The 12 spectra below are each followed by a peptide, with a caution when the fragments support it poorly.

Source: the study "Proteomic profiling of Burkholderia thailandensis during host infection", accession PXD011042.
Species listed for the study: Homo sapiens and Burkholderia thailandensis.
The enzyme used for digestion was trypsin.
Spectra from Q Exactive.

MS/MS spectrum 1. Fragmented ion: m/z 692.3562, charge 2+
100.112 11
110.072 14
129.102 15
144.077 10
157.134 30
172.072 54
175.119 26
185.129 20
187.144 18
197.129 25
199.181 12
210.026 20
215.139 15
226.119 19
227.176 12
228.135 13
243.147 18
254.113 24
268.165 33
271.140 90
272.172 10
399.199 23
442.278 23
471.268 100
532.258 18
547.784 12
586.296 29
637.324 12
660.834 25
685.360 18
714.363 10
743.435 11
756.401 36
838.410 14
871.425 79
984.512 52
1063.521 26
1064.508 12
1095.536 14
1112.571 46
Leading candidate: NGVQIDAVDGPAAR with an M+1 precursor
ID confidence: 0.99
Other contenders: none
Modified residues: none
Calculated mass: 1381.6950 Da
Share of listed intensity explained: 63%
Bond coverage: 9 of 13
Fragment annotation:
a2+: 144.077
b2+: 172.072
y1+: 175.119
int GPA: 226.119
int VQ: 228.135
a3+: 243.147
b3-NH3+: 254.113
b3+: 271.140
b4+: 399.199
y5+: 471.268
y11-H2O++: 547.784
y6+: 586.296
y7+: 685.360
y8+: 756.401
y9+: 871.425
y10+: 984.512
y11-NH3+: 1095.536
y11+: 1112.571

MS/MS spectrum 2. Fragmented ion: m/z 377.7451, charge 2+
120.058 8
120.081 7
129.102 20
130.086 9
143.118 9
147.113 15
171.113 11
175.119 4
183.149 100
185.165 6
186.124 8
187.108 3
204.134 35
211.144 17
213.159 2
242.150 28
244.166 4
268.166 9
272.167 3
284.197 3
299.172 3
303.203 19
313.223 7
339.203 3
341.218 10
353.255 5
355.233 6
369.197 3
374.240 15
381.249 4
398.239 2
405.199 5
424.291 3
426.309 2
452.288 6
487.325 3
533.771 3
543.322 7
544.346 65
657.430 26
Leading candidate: PIGIAVGK
ID confidence: 0.99
Other contenders: none
Modified residues: none
Calculated mass: 753.4749 Da
Share of listed intensity explained: 87%
Bond coverage: 7 of 7
Fragment annotation:
y1-H2O+: 129.102
y1-NH3+: 130.086
int IG-CO: 143.118
y1+: 147.113
int IG: 171.113
a2+: 183.149
y2-H2O+: 186.124
y2-NH3+: 187.108
y2+: 204.134
b2+: 211.144
int GIA: 242.150
y5++: 244.166
b3+: 268.166
int IGI: 284.197
y3+: 303.203
int GIAV: 341.218
a4+: 353.255
int IGIA: 355.233
y4+: 374.240
b4+: 381.249
a5+: 424.291
b5+: 452.288
y5+: 487.325
y6+: 544.346
y7+: 657.430

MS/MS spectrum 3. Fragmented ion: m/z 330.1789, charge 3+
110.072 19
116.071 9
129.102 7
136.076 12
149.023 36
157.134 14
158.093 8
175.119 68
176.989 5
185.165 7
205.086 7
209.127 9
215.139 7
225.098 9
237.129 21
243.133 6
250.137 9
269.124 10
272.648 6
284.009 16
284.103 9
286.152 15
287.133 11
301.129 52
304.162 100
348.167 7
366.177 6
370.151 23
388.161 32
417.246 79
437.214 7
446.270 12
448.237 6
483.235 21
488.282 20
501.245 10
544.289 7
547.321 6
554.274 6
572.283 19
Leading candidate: YHSLAIER
ID confidence: 0.99
Other contenders: none
Modified residues: none
Calculated mass: 987.5138 Da
Share of listed intensity explained: 73%
Bond coverage: 6 of 7
Fragment annotation:
imm. H: 110.072
imm. Y: 136.076
y1-NH3+: 158.093
y1+: 175.119
y3++: 209.127
int IE-CO: 215.139
int HS: 225.098
int IE: 243.133
y2-H2O+: 286.152
y2-NH3+: 287.133
b2+: 301.129
y2+: 304.162
b3-H2O+: 370.151
b3+: 388.161
y3+: 417.246
b4-H2O+: 483.235
y4+: 488.282
b4+: 501.245
a5+: 544.289
b5-H2O+: 554.274
b5+: 572.283

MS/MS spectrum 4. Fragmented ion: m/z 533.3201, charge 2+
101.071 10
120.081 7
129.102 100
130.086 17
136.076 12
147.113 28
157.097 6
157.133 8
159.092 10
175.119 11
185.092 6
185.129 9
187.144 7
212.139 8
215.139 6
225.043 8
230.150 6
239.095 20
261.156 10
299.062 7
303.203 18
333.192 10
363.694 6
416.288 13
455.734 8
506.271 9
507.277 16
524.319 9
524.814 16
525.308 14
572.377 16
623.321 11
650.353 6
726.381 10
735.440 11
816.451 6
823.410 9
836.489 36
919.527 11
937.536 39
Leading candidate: KTTYGVIGVK
ID confidence: 0.99
Other contenders: none
Modified residues: none
Calculated mass: 1064.6230 Da
Share of listed intensity explained: 59%
Bond coverage: 7 of 9
Fragment annotation:
y1-H2O+: 129.102
y1-NH3+: 130.086
imm. Y: 136.076
y1+: 147.113
int GV: 157.097
b2-H2O+: 212.139
b2+: 230.150
y3+: 303.203
y4+: 416.288
parent-H2O++: 524.319
y6+: 572.377
b6+: 650.353
y7+: 735.440
y8+: 836.489
b9+: 919.527
y9+: 937.536

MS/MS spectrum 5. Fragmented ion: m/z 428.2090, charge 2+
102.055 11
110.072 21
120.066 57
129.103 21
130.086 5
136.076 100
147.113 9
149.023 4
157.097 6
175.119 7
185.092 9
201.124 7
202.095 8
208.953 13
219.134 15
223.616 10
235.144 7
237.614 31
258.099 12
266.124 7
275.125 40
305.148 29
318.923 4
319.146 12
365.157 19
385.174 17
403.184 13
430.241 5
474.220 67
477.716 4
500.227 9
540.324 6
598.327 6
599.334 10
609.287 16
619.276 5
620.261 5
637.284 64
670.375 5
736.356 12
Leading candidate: HHQAYVT
ID confidence: 0.98
Other contenders: none
Modified residues: none
Calculated mass: 854.4035 Da
Share of listed intensity explained: 72%
Bond coverage: 5 of 6
Fragment annotation:
y1-H2O+: 102.055
imm. H: 110.072
y1+: 120.066
imm. Y: 136.076
y2-H2O+: 201.124
y2+: 219.134
b4++: 237.614
int HQ: 266.124
b2+: 275.125
b5++: 319.146
b3-H2O+: 385.174
b3+: 403.184
b4+: 474.220
int HQAY: 500.227
a5+: 609.287
b5-H2O+: 619.276
b5-NH3+: 620.261
b5+: 637.284
b6+: 736.356

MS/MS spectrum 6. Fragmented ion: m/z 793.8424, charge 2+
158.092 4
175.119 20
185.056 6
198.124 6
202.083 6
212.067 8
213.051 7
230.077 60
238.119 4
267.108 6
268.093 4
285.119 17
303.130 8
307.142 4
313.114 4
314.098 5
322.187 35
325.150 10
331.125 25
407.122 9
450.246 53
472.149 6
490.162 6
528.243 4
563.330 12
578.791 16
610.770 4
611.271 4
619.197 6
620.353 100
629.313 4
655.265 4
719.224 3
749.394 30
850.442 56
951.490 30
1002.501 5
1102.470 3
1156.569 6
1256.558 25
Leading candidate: DNTPGC[Trioxidation]TTEGLQFR
ID confidence: 0.90
Other contenders: none
Modified residues: trioxidation on C6
Calculated mass: 1585.6679 Da
Share of listed intensity explained: 80%
Bond coverage: 10 of 13
Fragment annotation:
y1-NH3+: 158.092
y1+: 175.119
a2+: 202.083
b2-H2O+: 212.067
b2-NH3+: 213.051
b2+: 230.077
a3+: 303.130
b3-H2O+: 313.114
b3-NH3+: 314.098
y2+: 322.187
b3+: 331.125
int TPGC[Trioxidation]: 407.122
y3+: 450.246
y4+: 563.330
y5+: 620.353
b7-H2O+: 719.224
y6+: 749.394
y7+: 850.442
y8+: 951.490
y11+: 1256.558

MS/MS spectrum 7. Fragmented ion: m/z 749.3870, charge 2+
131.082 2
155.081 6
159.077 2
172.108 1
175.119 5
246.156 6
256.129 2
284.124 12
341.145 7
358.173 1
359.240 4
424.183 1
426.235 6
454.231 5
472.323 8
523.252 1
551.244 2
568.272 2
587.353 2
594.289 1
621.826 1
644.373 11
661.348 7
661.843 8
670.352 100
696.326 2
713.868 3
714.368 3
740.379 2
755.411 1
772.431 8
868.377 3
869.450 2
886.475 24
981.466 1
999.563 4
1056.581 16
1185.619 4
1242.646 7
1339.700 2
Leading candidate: ASPGEGINQGDIIAR
ID confidence: 0.99
Other contenders: none
Modified residues: none
Calculated mass: 1496.7583 Da
Share of listed intensity explained: 94%
Bond coverage: 14 of 14
Fragment annotation:
a2+: 131.082
int PG: 155.081
b2+: 159.077
y1+: 175.119
y2+: 246.156
b3+: 256.129
int PGE: 284.124
int PGEG: 341.145
y3+: 359.240
b5-H2O+: 424.183
int PGEGI: 454.231
y4+: 472.323
int PGEGIN: 568.272
y5+: 587.353
b7-H2O+: 594.289
y12++: 621.826
y6+: 644.373
y13-H2O++: 661.348
y13-NH3++: 661.843
y13++: 670.352
y14++: 713.868
y14++ M+1: 714.368
parent-H2O++: 740.379
y7-NH3+: 755.411
y7+: 772.431
y8-NH3+: 869.450
y8+: 886.475
y9+: 999.563
y10+: 1056.581
y11+: 1185.619
y12+: 1242.646
y13+: 1339.700

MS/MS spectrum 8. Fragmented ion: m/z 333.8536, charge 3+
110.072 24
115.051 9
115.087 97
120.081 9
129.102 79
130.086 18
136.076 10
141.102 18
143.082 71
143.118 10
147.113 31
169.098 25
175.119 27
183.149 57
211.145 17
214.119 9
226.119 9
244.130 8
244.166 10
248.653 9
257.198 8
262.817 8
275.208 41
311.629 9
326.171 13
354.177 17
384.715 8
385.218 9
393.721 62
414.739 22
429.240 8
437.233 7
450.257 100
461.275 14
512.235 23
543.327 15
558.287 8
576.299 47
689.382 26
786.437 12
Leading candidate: AAAPIDADKK
ID confidence: 0.99
Other contenders: none
Modified residues: none
Calculated mass: 998.5397 Da
Share of listed intensity explained: 71%
Bond coverage: 7 of 9
Fragment annotation:
a2+: 115.087
y1-H2O+: 129.102
y1-NH3+: 130.086
int AP-CO: 141.102
b2+: 143.082
y1+: 147.113
int AP: 169.098
int PI-CO: 183.149
int PI: 211.145
b3+: 214.119
int DK: 244.130
y2-H2O+: 257.198
y7+++: 262.817
y2+: 275.208
int PID: 326.171
y7-H2O++: 384.715
y7++: 393.721
y8++: 429.240
y4+: 461.275
int PIDAD: 512.235
y5-H2O+: 558.287
y5+: 576.299
y6+: 689.382
y7+: 786.437

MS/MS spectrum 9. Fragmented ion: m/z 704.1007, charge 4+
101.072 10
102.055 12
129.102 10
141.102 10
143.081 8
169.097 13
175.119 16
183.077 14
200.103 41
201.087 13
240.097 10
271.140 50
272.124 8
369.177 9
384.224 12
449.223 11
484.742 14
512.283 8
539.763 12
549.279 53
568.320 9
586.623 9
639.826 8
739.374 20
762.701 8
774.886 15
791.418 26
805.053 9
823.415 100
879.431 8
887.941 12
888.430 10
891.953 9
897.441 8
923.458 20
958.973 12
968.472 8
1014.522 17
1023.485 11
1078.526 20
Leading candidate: AQALQQQQ[Deamidated]AAEPAAEAKPM[Oxidation]HEQHKR
ID confidence: 0.55
Other contenders: AQALQQ[Deamidated]QQAAEPAAEAKPM[Oxidation]HEQHKR 0.20; AQALQQQ[Deamidated]QAAEPAAEAKPM[Oxidation]HEQHKR 0.20
The peaks do not settle the modification site.
Fragment annotation for the leading candidate:
imm. Q: 101.072
imm. E: 102.055
int PA-CO: 141.102
int AA: 143.081
int PA: 169.097
y1+: 175.119
b2-NH3+: 183.077
b2+: 200.103
int Q[Deamidated]A: 201.087
b3+: 271.140
int Q[Deamidated]AA: 272.124
int AAEP: 369.177
b4+: 384.224
b5+: 512.283
y8++: 539.763
y14+++: 549.279
y12++: 739.374
y13++: 774.886
y14-CH4SO++: 791.418
y14++: 823.415
b8-H2O+: 879.431
y15++: 887.941
b8+: 897.441
y16++: 923.458
y17++: 958.973
b9+: 968.472
y8-CH4SO+: 1014.522
y18++: 1023.485
y8+: 1078.526

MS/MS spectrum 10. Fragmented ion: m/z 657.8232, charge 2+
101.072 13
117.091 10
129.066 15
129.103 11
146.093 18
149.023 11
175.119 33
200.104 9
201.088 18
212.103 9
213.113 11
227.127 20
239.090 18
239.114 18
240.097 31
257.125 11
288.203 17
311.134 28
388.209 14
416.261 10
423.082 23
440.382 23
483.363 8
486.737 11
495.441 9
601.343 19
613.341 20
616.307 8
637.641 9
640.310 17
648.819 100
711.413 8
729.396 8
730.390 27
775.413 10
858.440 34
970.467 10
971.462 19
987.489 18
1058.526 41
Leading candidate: QQAEQQ[Deamidated]NAQLR
ID confidence: 0.65
Other contenders: QQAEQ[Deamidated]QNAQLR 0.30
The peaks do not settle the modification site.
Fragment annotation for the leading candidate:
a1+: 101.072
y1+: 175.119
int QA: 200.104
int AE: 201.088
b2-H2O+: 239.114
b2-NH3+: 240.097
b2+: 257.125
y2+: 288.203
b3-NH3+: 311.134
y3+: 416.261
y5+: 601.343
parent-H2O++: 648.819
y6+: 730.390
y7+: 858.440
y8-NH3+: 970.467
y8+: 987.489
y9+: 1058.526

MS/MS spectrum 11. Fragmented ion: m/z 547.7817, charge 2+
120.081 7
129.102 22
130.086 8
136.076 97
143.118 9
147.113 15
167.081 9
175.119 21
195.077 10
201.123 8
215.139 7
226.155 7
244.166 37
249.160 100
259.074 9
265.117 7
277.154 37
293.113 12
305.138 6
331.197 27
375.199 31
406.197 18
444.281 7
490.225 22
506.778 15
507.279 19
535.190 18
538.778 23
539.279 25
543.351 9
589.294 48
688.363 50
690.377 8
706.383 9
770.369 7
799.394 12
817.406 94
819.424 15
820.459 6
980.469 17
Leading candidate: LYEVVDAER with an M+1 precursor
ID confidence: 0.99
Other contenders: none
Modified residues: none
Calculated mass: 1092.5451 Da
Share of listed intensity explained: 62%
Bond coverage: 7 of 8
Fragment annotation:
imm. Y: 136.076
y1+: 175.119
a2+: 249.160
int YE-CO: 265.117
b2+: 277.154
int YE: 293.113
y3+: 375.199
b3+: 406.197
y4+: 490.225
y5+: 589.294
y6+: 688.363
y7-H2O+: 799.394
y7+: 817.406
y8+: 980.469

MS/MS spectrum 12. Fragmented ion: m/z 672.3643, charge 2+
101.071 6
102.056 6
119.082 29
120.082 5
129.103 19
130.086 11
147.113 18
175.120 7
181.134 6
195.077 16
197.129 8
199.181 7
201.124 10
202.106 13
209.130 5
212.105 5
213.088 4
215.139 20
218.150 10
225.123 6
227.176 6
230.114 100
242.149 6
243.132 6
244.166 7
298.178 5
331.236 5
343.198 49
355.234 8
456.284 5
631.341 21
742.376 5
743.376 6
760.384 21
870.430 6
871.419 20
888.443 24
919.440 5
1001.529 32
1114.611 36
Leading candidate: TQLLQQ[Deamidated]GNELAK
ID confidence: 0.98
Other contenders: none
Modified residues: deamidation on Q6
Calculated mass: 1342.7092 Da
Share of listed intensity explained: 81%
Bond coverage: 8 of 11
Fragment annotation:
imm. Q: 101.071
imm. E: 102.056
y1-H2O+: 129.103
y1-NH3+: 130.086
y1+: 147.113
int LL-CO: 199.181
y2-NH3+: 201.124
b2-H2O+: 212.105
b2-NH3+: 213.088
int EL-CO: 215.139
y2+: 218.150
int EL-H2O: 225.123
int LL: 227.176
b2+: 230.114
int QL: 242.149
int EL: 243.132
y3+: 331.236
b3+: 343.198
int QLL: 355.234
b4+: 456.284
y6+: 631.341
y7-H2O+: 742.376
y7+: 760.384
y8-H2O+: 870.430
y8-NH3+: 871.419
y8+: 888.443
y9+: 1001.529
y10+: 1114.611